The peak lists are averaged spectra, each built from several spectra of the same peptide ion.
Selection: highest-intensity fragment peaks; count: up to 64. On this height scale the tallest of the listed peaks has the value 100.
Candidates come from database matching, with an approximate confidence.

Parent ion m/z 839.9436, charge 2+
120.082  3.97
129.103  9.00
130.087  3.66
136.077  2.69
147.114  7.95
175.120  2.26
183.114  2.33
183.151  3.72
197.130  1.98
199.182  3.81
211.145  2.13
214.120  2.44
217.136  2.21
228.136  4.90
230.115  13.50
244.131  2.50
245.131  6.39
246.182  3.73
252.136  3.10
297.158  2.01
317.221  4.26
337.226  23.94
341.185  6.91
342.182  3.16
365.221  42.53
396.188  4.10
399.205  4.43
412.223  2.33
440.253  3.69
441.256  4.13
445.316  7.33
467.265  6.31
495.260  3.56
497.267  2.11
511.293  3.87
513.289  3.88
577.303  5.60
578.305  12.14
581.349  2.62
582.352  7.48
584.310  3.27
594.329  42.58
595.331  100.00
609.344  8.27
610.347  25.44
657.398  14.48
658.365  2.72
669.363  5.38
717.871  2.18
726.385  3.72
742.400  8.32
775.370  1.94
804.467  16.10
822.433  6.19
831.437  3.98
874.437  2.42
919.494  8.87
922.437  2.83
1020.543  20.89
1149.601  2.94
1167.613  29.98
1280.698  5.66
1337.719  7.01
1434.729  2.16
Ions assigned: 147.114 -> y1 +K, 246.182 -> y2 +V, 317.221 -> y3 +A, 445.316 -> y4 +K, 657.398 -> y6 +PD, 804.467 -> y7 +F, 919.494 -> y8 +D, 1020.543 -> y9 +T, 1167.613 -> y10 +F, 584.310 -> y10(2+), 1280.698 -> y11 +L, 1337.719 -> y12 +G, 669.363 -> y12(2+), 726.385 -> y13(2+) +N, 228.136 -> b3 +AGV, 342.182 -> b4 +N, 399.205 -> b5 +G, 129.103 -> y1-H2O, 130.087 -> y1-NH3, 1149.601 -> y10-H2O, 1434.729 -> y13-NH3, 717.871 -> y13-NH3(2+), 495.260 -> b6-NH3, 742.400 -> b8-H2O, 831.437 -> precursor-NH3(2+), 341.185 -> int(PDK), 412.223 -> int(PDKA), 511.293 -> int(PDKAV), 120.082 -> imm(F)
Leading candidate: AGVNGLFTDFPDKAVK
Match confidence: very high, 99%
Mods: none
Calculated mass: 1677.8726 Da
From protein: Glycerophosphodiester phosphodiesterase, periplasmic (glpQ, P09394)
Location: 338-353
Residues the ladder does not order: A1-V3, P11-D12

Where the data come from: The biological material was derived from Escherichia coli. Precursor fragmentation: HCD.